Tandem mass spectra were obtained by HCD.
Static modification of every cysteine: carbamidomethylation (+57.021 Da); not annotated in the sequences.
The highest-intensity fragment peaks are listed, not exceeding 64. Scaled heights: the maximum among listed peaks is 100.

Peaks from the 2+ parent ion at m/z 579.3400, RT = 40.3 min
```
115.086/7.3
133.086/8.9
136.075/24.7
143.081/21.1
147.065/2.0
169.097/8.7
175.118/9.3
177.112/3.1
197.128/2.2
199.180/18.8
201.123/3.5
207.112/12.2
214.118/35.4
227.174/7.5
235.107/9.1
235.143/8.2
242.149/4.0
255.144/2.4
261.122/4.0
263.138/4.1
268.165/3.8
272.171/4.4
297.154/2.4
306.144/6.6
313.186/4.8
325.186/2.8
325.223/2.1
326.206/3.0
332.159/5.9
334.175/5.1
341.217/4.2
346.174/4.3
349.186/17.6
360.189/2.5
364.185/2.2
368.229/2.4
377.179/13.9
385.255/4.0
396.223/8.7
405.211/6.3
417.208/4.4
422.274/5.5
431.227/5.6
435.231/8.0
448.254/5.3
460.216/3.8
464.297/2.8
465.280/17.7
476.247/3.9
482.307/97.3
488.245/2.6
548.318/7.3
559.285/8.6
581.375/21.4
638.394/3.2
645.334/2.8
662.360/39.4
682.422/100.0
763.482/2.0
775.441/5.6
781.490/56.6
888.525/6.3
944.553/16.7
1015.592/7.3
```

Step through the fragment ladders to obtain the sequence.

In neutral form, the 2+ precursor at m/z 579.3400 has a mass of 1156.665 Da.

y series read C-terminus first; origin at water plus a proton (19.018):
y1 175.118: +156.100 = R
y3 385.255: +210.137 = tentatively L/I + P, order unknown
y4 482.307: +97.052 = P
y5 581.375: +99.068 = V
y6 682.422: +101.047 = T
y7 781.490: +99.068 = V
y8 944.553: +163.063 = Y
y9 1015.592: +71.039 = A
Delta mass, final y ion to intact peptide (MH+): 142.08 = maybe A + A

b ladder as read from the N-terminus, with a proton (1.007) as the base:
b2 143.081: +142.074 = maybe A + A
b3 214.118: +71.037 = A
b4 377.179: +163.061 = Y
b5 476.247: +99.068 = V

What the steps support is {142.074}AYVTVP{210.137}R; they leave the rest open.

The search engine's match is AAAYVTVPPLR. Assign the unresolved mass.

142.074 = AA (calculated 142.074)
210.137 = PL (calculated 210.137)
Total: 1156.660 Da calculated, 1156.665 Da from the precursor.

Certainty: good
Peak identities: {"y1": 175.118, "y3": 385.255, "y4": 482.307, "y5": 581.375, "y6": 682.422, "y7": 781.490, "y8": 944.553, "y9": 1015.592, "b2": 143.081, "b3": 214.118, "b4": 377.179, "b5": 476.247, "y3-NH3": 368.229, "y4-H2O": 464.297, "y4-NH3": 465.280, "y7-H2O": 763.482, "b6-H2O": 559.285, "a2": 115.086, "a4": 349.186, "a5": 448.254, "int. VP": 197.128, "int. VT": 201.123, "int. AY-CO": 207.112, "int. AY": 235.107, "int. YV-CO": 235.143, "int. YV": 263.138, "int. AAY": 306.144, "int. AYV": 334.175, "int. YVT-H2O": 346.174, "int. YVT": 364.185, "int. AAYV": 405.211, "immonium Y": 136.075}